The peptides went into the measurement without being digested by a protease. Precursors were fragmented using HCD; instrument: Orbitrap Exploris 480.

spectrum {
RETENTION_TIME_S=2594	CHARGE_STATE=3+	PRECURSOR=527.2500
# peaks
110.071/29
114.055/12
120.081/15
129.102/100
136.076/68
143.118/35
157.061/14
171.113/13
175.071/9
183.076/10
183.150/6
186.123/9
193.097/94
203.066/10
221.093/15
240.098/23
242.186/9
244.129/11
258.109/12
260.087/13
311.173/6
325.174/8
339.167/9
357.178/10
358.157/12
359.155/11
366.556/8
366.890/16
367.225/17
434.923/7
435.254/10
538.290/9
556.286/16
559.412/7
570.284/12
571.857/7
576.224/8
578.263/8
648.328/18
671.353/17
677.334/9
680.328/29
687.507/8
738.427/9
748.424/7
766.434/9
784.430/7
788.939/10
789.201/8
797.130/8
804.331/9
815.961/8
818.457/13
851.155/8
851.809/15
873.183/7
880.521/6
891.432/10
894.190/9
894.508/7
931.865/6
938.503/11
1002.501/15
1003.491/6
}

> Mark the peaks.
  358.157 y3
  576.224 y5
  804.331 y7
  221.093 b2
  578.263 b5
  677.334 b6
  339.167 b6++
  891.432 b8
  680.328 b12++
  193.097 a2
  110.071 immonium H
  136.076 immonium Y

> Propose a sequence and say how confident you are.
GYSNRVVDLM[Oxidation]AHMA (very likely); GYSNRVVDLMAHM[Oxidation]A (long shot)